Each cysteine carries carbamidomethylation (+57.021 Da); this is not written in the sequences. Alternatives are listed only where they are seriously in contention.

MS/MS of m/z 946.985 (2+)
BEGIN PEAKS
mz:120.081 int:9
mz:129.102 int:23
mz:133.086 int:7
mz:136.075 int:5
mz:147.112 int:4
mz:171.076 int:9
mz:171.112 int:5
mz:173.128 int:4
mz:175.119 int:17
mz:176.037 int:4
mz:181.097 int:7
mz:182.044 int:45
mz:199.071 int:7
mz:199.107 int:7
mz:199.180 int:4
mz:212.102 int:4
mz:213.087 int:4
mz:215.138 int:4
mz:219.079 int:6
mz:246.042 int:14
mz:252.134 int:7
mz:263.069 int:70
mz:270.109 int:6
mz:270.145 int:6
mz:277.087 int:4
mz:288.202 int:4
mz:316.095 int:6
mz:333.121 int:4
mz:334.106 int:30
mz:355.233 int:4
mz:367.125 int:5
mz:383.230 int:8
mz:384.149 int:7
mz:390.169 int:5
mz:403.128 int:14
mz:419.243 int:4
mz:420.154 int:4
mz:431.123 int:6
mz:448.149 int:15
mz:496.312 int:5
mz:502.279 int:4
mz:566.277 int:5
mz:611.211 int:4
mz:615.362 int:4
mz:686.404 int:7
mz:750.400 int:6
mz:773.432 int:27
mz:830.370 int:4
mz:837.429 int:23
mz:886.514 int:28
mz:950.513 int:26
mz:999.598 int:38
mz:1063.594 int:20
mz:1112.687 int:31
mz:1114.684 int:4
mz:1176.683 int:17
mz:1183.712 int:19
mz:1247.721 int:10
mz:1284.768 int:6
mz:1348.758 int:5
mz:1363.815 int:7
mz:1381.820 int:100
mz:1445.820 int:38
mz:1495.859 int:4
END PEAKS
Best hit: DM[Oxidation]ANPTALLLSAIM[Oxidation]MLR
Match confidence: 95%
Modified residues: oxidation on M2 and oxidation on M14
Intensity explained: 73%
Backbone bonds with an ion: 14 of 16
Precursor neutral mass: 1891.955 Da
Order not shown by the fragments: D1-M2, A12-I13
Matched peaks:
BEGIN PEAKS
mz:120.081 int:9 (?)
mz:129.102 int:23 (?)
mz:133.086 int:7 (?)
mz:136.075 int:5 (?)
mz:147.112 int:4 (?)
mz:171.076 int:9 (?)
mz:171.112 int:5 (?)
mz:173.128 int:4 (?)
mz:175.119 int:17 (y1)
mz:176.037 int:4 (?)
mz:181.097 int:7 (?)
mz:182.044 int:45 (?)
mz:199.071 int:7 (b2-CH4SO)
mz:199.107 int:7 (?)
mz:199.180 int:4 (?)
mz:212.102 int:4 (?)
mz:213.087 int:4 (?)
mz:215.138 int:4 (?)
mz:219.079 int:6 (?)
mz:246.042 int:14 (?)
mz:252.134 int:7 (int(PTA-H2O))
mz:263.069 int:70 (b2)
mz:270.109 int:6 (b3-CH4SO)
mz:270.145 int:6 (int(PTA))
mz:277.087 int:4 (?)
mz:288.202 int:4 (y2)
mz:316.095 int:6 (b3-H2O)
mz:333.121 int:4 (int(M[Oxidation]AN))
mz:334.106 int:30 (b3)
mz:355.233 int:4 (?)
mz:367.125 int:5 (?)
mz:383.230 int:8 (int(PTAL))
mz:384.149 int:7 (b4-CH4SO)
mz:390.169 int:5 (?)
mz:403.128 int:14 (?)
mz:419.243 int:4 (y3)
mz:420.154 int:4 (a4)
mz:431.123 int:6 (b4-NH3)
mz:448.149 int:15 (b4)
mz:496.312 int:5 (int(PTALL))
mz:502.279 int:4 (y4-CH4SO)
mz:566.277 int:5 (y4)
mz:611.211 int:4 (?)
mz:615.362 int:4 (y11-H2O^2)
mz:686.404 int:7 (y6-CH4SO)
mz:750.400 int:6 (y6)
mz:773.432 int:27 (y7-CH4SO)
mz:830.370 int:4 (b8)
mz:837.429 int:23 (y7)
mz:886.514 int:28 (y8-CH4SO)
mz:950.513 int:26 (y8)
mz:999.598 int:38 (y9-CH4SO)
mz:1063.594 int:20 (y9)
mz:1112.687 int:31 (y10-CH4SO)
mz:1114.684 int:4 (?)
mz:1176.683 int:17 (y10)
mz:1183.712 int:19 (?)
mz:1247.721 int:10 (y11)
mz:1284.768 int:6 (y12-CH4SO)
mz:1348.758 int:5 (y12)
mz:1363.815 int:7 (?)
mz:1381.820 int:100 (y13-CH4SO)
mz:1445.820 int:38 (y13)
mz:1495.859 int:4 (y14-CH4SO)
END PEAKS

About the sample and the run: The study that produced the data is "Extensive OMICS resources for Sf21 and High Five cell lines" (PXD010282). The study covers Spodoptera frugiperda and Trichoplusia ni. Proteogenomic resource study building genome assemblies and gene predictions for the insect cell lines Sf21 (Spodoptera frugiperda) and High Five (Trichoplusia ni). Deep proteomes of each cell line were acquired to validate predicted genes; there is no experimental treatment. Recorded for this sample: strain: Sf21; material: cells; extract: tryptic peptides, high pH reversed-phase prefractionated; method: MaxQuant Andromeda peak list, HCD FTMS. Digestion was done with trypsin. These are deconvoluted peaks, so an ion of higher charge, the precursor included, can appear at its 1+ m/z.